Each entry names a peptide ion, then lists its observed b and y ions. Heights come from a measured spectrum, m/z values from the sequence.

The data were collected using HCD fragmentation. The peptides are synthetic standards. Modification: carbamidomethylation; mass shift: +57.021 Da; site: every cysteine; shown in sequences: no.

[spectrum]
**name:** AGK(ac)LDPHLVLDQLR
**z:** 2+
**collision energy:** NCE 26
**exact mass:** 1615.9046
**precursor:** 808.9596
|| m/z || Int. || Annotation ||
|| 1090.637 || 100 || y9 ||
|| 545.822 || 47 || y9^2+ ||
|| 299.171 || 46 || b3 ||
|| 527.282 || 36 || b5 ||
|| 1205.664 || 29 || y10 ||
|| 743.441 || 23 || y6 ||
|| 416.262 || 20 || y3 ||
|| 644.373 || 16 || y5 ||
|| 856.525 || 14 || y7 ||
|| 874.478 || 13 || b8 ||
|| 973.547 || 13 || b9 ||
|| 744.930 || 11 || y12^2+ ||
|| 1201.658 || 11 || b11 ||
|| 1318.748 || 11 || y11 ||
|| 412.255 || 8 || b4 ||
|| 603.336 || 7 || y10^2+ ||
|| 659.878 || 7 || y11^2+ ||
|| 761.394 || 7 || b7 ||
|| 993.584 || 7 || y8 ||
|| 175.119 || 6 || y1 ||
|| 531.289 || 6 || y4 ||
|| 497.296 || 5 || y8^2+ ||
|| 773.441 || 5 || y13^2+ ||
|| 1086.631 || 4 || b10 ||
|| 288.203 || 2 || y2 ||
|| 1442.800 || 2 || b13 ||

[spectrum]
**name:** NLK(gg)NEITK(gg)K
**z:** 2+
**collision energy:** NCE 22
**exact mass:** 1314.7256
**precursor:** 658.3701
|| m/z || Int. || Annotation ||
|| 601.349 || 100 || y8^2+ ||
|| 544.807 || 78 || y7^2+ ||
|| 846.468 || 65 || y6 ||
|| 470.272 || 50 || b3 ||
|| 1088.606 || 34 || y7 ||
|| 490.298 || 27 || y3 ||
|| 147.113 || 20 || y1 ||
|| 826.442 || 20 || b6 ||
|| 1169.627 || 20 || b8 ||
|| 603.382 || 18 || y4 ||
|| 732.425 || 15 || y5 ||
|| 228.134 || 12 || b2 ||
|| 389.251 || 11 || y2 ||
|| 713.358 || 9 || b5 ||
|| 927.489 || 8 || b7 ||
|| 584.315 || 7 || b4 ||
|| 585.317 || 7 || b8^2+ ||

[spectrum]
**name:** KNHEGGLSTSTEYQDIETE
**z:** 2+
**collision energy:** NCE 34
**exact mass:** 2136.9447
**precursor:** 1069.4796
|| m/z || Int. || Annotation ||
|| 249.108 || 100 || y2 ||
|| 148.060 || 82 || y1 ||
|| 736.374 || 50 || b7 ||
|| 509.247 || 44 || b4 ||
|| 380.204 || 31 || b3 ||
|| 621.291 || 26 || b12^2+ ||
|| 823.406 || 21 || b8 ||
|| 924.453 || 21 || b9 ||
|| 623.290 || 12 || b6 ||
|| 606.262 || 11 || y5 ||
|| 1011.485 || 10 || b10 ||
|| 566.268 || 9 || b5 ||

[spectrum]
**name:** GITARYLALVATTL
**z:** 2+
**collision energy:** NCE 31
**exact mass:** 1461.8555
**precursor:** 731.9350
|| m/z || Int. || Annotation ||
|| 959.567 || 100 || b9 ||
|| 233.150 || 91 || y2 ||
|| 1058.636 || 70 || b10 ||
|| 1129.673 || 56 || b11 ||
|| 480.287 || 55 || b9^2+ ||
|| 846.483 || 48 || b8 ||
|| 529.821 || 31 || b10^2+ ||
|| 423.745 || 22 || b8^2+ ||
|| 334.197 || 20 || y3 ||
|| 775.446 || 19 || b7 ||
|| 1230.720 || 19 || b12 ||
|| 272.160 || 15 || b3 ||
|| 171.113 || 14 || b2 ||
|| 132.102 || 10 || y1 ||
|| 405.234 || 10 || y4 ||
|| 499.299 || 6 || b5 ||
|| 615.864 || 6 || b12^2+ ||
|| 504.303 || 5 || y5 ||
|| 343.198 || 4 || b4 ||
|| 662.362 || 4 || b6 ||

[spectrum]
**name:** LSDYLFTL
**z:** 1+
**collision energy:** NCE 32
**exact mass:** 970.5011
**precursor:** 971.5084
|| m/z || Int. || Annotation ||
|| 479.214 || 100 || b4 ||
|| 316.150 || 86 || b3 ||
|| 592.298 || 19 || b5 ||
|| 233.150 || 16 || y2 ||
|| 201.123 || 11 || b2 ||
|| 739.366 || 11 || b6 ||
|| 380.218 || 7 || y3 ||

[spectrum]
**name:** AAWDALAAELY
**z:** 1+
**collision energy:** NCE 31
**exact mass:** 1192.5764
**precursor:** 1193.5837
|| m/z || Int. || Annotation ||
|| 515.225 || 100 || b5 ||
|| 628.309 || 97 || b6 ||
|| 699.346 || 85 || b7 ||
|| 444.188 || 79 || b4 ||
|| 770.383 || 47 || b8 ||
|| 899.426 || 31 || b9 ||
|| 424.208 || 19 || y3 ||
|| 143.081 || 12 || b2 ||
|| 295.165 || 7 || y2 ||
|| 182.081 || 6 || y1 ||
|| 1012.510 || 3 || b10 ||
|| 679.366 || 2 || y6 ||

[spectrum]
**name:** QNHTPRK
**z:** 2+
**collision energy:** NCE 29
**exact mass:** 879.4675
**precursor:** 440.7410
|| m/z || Int. || Annotation ||
|| 367.688 || 100 || b6^2+ ||
|| 400.267 || 98 || y3 ||
|| 501.314 || 78 || y4 ||
|| 638.373 || 73 || y5 ||
|| 319.690 || 46 || y5^2+ ||
|| 147.113 || 22 || y1 ||
|| 376.712 || 22 || y6^2+ ||
|| 752.416 || 13 || y6 ||
|| 243.109 || 11 || b2 ||
|| 380.168 || 9 || b3 ||
|| 481.215 || 4 || b4 ||

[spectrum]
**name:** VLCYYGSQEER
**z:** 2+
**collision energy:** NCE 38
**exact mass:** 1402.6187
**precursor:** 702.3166
|| m/z || Int. || Annotation ||
|| 868.380 || 100 || y7 ||
|| 705.316 || 82 || y6 ||
|| 1031.443 || 64 || y8 ||
|| 1191.474 || 55 || y9 ||
|| 175.119 || 34 || y1 ||
|| 304.162 || 27 || y2 ||
|| 213.160 || 24 || b2 ||
|| 373.190 || 24 || b3 ||
|| 648.295 || 17 || y5 ||
|| 433.204 || 6 || y3 ||
|| 561.263 || 6 || y4 ||
|| 1304.558 || 5 || y10 ||
|| 596.240 || 1 || y9^2+ ||
|| 1100.472 || 1 || b9 ||

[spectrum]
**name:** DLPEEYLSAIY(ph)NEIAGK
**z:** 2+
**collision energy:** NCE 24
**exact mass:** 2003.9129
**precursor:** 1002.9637
|| m/z || Int. || Annotation ||
|| 888.908 || 100 || y15^2+ ||
|| 1145.524 || 35 || y10 ||
|| 1058.492 || 18 || y9 ||
|| 874.371 || 17 || y7 ||
|| 987.455 || 15 || y8 ||
|| 1258.608 || 15 || y11 ||
|| 860.404 || 12 || b7 ||
|| 1421.671 || 11 || y12 ||
|| 747.320 || 10 || b6 ||
|| 275.171 || 9 || y3 ||
|| 204.134 || 6 || y2 ||
|| 584.256 || 5 || b5 ||
|| 947.436 || 5 || b8 ||
|| 1018.473 || 5 || b9 ||
|| 1131.557 || 4 || b10 ||
|| 388.255 || 2 || y4 ||
|| 1550.714 || 2 || y13 ||
|| 229.118 || 1 || b2 ||
|| 455.214 || 1 || b4 ||
|| 517.298 || 1 || y5 ||
|| 631.341 || 1 || y6 ||
|| 945.450 || 1 || y16^2+ ||

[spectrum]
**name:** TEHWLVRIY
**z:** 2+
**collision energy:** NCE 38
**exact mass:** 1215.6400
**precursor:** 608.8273
|| m/z || Int. || Annotation ||
|| 849.498 || 100 || y6 ||
|| 663.419 || 65 || y5 ||
|| 368.156 || 27 || b3 ||
|| 550.335 || 23 || y4 ||
|| 493.782 || 20 || y7^2+ ||
|| 986.557 || 19 || y7 ||
|| 451.266 || 10 || y3 ||
|| 182.081 || 9 || y1 ||
|| 554.236 || 7 || b4 ||
|| 295.165 || 4 || y2 ||
|| 461.748 || 4 || b7^2+ ||
|| 667.320 || 4 || b5 ||
|| 231.098 || 3 || b2 ||
|| 518.290 || 3 || b8^2+ ||